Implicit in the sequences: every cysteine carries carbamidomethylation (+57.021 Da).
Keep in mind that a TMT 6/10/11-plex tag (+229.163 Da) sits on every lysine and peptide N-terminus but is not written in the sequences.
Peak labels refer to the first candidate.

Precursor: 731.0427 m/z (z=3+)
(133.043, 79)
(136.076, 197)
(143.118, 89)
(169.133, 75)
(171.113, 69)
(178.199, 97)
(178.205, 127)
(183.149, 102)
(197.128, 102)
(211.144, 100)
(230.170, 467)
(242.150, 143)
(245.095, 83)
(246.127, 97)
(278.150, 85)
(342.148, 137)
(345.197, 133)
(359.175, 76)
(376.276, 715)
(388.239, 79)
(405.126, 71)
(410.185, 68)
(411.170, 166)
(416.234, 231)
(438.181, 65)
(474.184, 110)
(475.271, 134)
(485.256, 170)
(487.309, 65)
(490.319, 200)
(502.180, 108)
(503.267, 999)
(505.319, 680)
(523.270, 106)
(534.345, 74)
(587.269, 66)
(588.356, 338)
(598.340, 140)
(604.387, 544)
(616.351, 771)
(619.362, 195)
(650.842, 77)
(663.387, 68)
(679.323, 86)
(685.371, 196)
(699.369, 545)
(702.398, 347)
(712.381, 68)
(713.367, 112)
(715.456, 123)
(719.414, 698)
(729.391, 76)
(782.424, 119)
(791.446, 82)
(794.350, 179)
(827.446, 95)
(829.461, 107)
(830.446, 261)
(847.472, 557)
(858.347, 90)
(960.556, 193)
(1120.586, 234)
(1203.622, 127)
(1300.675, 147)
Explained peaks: 133.043 is imm C(cam), 230.170 is tag ion, 242.150 is internal LQ, 245.095 is internal PM[Oxidation], 342.148 is internal PPM[Oxidation], 345.197 is b1, 376.276 is y1, 388.239 is a2, 405.126 is internal PM[Oxidation]C, 416.234 is b2, 475.271 is a3, 485.256 is b3-H2O, 487.309 is y2-H2O, 502.180 is internal PPM[Oxidation]C, 503.267 is b3, 505.319 is y2, 588.356 is a4, 598.340 is b4-H2O, 604.387 is y3, 616.351 is b4, 712.381 is b5-H2O, 713.367 is b5-NH3, 719.414 is y4, 827.446 is b6, 829.461 is y5-H2O, 830.446 is y5-NH3, 847.472 is y5, 960.556 is y6, 1120.586 is y7, 1203.622 is y8-CH4SO, 1300.675 is y9-CH4SO
Rank 1: DASINPPM[Oxidation]CLQDVEK (confidence 99%)
Mods: oxidation on M8 | Molecular formula: C87[13C]8H157N21[15N]2O31S2 | Precursor error: -0.2 ppm | Matched intensity: 67% | Cleavages seen: 12 of 14

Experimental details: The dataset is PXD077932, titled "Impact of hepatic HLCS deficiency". Sample: Mus musculus. Sample details: run type: fraction series; material: liver; genotype: Hlcs floxed; time: 24 h fasted; tmt mix: eGFP-injected control and iCre-injected Hlcs liver knockout; fraction: 17. Digestion enzyme: trypsin. Fragment spectra were generated by HCD and measured on Orbitrap Fusion Lumos.